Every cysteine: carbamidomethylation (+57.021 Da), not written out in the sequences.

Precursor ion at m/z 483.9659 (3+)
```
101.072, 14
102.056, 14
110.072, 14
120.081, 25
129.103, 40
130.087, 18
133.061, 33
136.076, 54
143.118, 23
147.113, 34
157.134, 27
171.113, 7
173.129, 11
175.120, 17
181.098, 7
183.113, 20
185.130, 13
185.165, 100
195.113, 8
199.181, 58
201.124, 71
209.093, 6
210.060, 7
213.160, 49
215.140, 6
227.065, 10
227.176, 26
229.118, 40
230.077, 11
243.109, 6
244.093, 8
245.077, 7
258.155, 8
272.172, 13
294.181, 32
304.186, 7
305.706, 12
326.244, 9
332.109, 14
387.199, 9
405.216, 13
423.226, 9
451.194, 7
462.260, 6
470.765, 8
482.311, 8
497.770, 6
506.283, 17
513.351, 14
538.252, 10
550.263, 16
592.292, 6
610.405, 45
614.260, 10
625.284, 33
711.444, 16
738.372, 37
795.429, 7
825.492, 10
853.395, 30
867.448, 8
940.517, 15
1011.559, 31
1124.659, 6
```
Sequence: LVIIAN[+0.9840]NTPPLRK
Estimated probability: 95%
Lower-ranked matches: LVIIANN[+0.9840]TPPLRK, probability 5%
Modified residues: deamidation on N6; Calculated monoisotopic mass: 1448.8715 Da; Precursor mass error: +3.0 ppm; Explained intensity: 33%; Source protein: Large ribosomal subunit protein eL30 (rpl-30, Q9XWS4); Location: 47-59; Taxon: Caenorhabditis elegans; Residues the ladder does not order: L1-V2, N7-T8, P10-R12
Fragment assignments, assuming the first:
| m/z | ion |
|---|---|
| 129.103 | y1-H2O |
| 130.087 | y1-NH3 |
| 147.113 | y1 |
| 185.165 | a2 |
| 213.160 | b2 |
| 305.706 | y5++ |
| 326.244 | b3 |
| 470.765 | y8++ |
| 497.770 | y9-NH3++ |
| 506.283 | y9++ |
| 513.351 | y4 |
| 610.405 | y5 |
| 825.492 | y7 |
| 940.517 | y8 |
| 1011.559 | y9 |

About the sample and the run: Species listed for the study: Caenorhabditis elegans and Homo sapiens. Proteins were proteolysed with trypsin. Which instrument and fragmentation? Q Exactive HF and HCD.